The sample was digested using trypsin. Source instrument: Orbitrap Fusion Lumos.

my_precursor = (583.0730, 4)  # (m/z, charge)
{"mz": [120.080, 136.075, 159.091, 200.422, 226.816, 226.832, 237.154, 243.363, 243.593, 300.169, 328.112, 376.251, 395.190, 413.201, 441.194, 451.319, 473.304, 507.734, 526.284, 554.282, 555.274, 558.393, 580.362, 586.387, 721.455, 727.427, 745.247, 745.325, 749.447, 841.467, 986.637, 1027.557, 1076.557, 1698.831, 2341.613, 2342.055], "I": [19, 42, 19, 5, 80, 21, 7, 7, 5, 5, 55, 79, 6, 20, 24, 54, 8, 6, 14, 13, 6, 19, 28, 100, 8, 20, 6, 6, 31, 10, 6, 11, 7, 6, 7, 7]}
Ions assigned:
451.319	y1 +K[+304.2071]
580.362	y2 +E
727.427	y3 +F
841.467	y4 +N
1027.557	y5 +W
376.251	b1 +[+304.2071]-A
473.304	b2 +P
586.387	b3 +L
749.447	b4 +Y
1076.557	b7 +PDD
558.393	a3
721.455	a4
300.169	internal LW
328.112	internal PDD
441.194	internal PDDI
554.282	internal PDDIL
120.080	imm. F
136.075	imm. Y
159.091	imm. W
Peptide matches:
  [+304.2071]-APLYPDDILWNFEK[+304.2071] | confident, 99%
Mods: a TMTpro tag on the N-terminus and a TMTpro tag on K14
Molecular formula: C99[13C]14H167N19[15N]4O29
Precursor error: -1.0 ppm
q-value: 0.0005
Neutral mass: 2328.263 Da
Order not shown by the fragments: P5-D7